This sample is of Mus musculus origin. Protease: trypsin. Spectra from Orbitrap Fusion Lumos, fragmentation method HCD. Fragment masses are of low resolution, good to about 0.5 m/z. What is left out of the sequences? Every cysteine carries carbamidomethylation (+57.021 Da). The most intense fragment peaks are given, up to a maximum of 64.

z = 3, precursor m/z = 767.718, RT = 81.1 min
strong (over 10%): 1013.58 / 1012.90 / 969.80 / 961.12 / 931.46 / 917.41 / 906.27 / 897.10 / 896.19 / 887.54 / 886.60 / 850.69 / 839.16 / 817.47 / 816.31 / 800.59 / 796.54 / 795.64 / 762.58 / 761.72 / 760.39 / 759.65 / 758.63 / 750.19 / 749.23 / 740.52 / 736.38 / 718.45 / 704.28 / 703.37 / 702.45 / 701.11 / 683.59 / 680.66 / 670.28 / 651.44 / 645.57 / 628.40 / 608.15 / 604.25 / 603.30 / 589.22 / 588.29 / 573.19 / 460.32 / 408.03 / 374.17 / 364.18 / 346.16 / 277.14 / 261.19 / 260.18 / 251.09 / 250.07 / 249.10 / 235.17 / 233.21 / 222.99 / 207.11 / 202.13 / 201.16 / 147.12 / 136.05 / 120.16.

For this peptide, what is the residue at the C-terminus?
K (lysine).

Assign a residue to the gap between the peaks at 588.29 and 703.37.
Spacing 115.08 -> aspartate (D), residue mass 115.03.

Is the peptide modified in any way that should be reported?
No, none.

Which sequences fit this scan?
IYSFNSANDSGGSANLDKSILK - 0.99

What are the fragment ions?
* 120.16 = immonium F
* 136.05 = immonium Y
* 147.12 = y1
* 249.10 = a2
* 260.18 = y2
* 277.14 = b2
* 346.16 = b3-H2O
* 364.18 = b3
* 460.32 = y4
* 588.29 = y5
* 589.22 = y5 isotope
* 645.57 = y13^2+
* 703.37 = y6
* 704.28 = y6 isotope
* 761.72 = prec-H2O^3+
* 795.64 = y16^2+
* 816.31 = y7
* 817.47 = y7 isotope
* 839.16 = y17^2+
* 896.19 = y18^2+
* 969.80 = y19^2+